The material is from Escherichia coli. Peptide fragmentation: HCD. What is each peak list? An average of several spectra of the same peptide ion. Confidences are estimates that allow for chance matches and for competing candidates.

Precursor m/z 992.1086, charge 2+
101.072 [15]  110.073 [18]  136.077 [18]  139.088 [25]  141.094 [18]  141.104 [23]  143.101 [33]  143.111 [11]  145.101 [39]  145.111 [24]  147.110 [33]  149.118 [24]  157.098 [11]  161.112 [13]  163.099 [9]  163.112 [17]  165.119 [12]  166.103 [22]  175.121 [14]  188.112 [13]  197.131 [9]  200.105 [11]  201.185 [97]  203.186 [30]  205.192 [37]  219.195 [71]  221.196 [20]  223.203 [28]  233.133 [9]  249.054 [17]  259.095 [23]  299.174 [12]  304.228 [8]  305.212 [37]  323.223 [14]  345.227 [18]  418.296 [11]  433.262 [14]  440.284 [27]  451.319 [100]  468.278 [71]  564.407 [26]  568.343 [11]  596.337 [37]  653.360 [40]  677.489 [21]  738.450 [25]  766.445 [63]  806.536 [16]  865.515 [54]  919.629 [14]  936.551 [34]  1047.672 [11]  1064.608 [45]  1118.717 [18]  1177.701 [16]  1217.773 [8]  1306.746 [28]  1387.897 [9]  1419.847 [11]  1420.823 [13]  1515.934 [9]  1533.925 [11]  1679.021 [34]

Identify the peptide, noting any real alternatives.
#1 (itraq8)-YQGLVAQIELLK(itraq8), 0.99

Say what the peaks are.
451.319 -> y1; 564.407 -> y2; 677.489 -> y3; 806.536 -> y4; 919.629 -> y5; 1047.672 -> y6; 1118.717 -> y7; 1217.773 -> y8; 1387.897 -> y10; 1515.934 -> y11; 468.278 -> b1; 596.337 -> b2; 653.360 -> b3; 766.445 -> b4; 865.515 -> b5; 936.551 -> b6; 1064.608 -> b7; 1177.701 -> b8; 1306.746 -> b9; 1419.847 -> b10; 440.284 -> a1; 568.343 -> a2; 738.450 -> a4; 200.105 -> int. AQ; 299.174 -> int. QGL; 101.072 -> Q immonium; 136.077 -> Y immonium; 305.212 -> cleaved tag

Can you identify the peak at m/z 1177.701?
The signal at m/z 1177.701 corresponds to b8, namely the first 8 residues (YQGLVAQI), charge 1+.

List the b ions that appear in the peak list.
b1, b2, b3, b4, b5, b6, b7, b8, b9 and b10.

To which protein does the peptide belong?
Chaperedoxin (cnoX, P77395), residues 183 to 194.

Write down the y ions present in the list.
y1, y2, y3, y4, y5, y6, y7, y8, y10 and y11.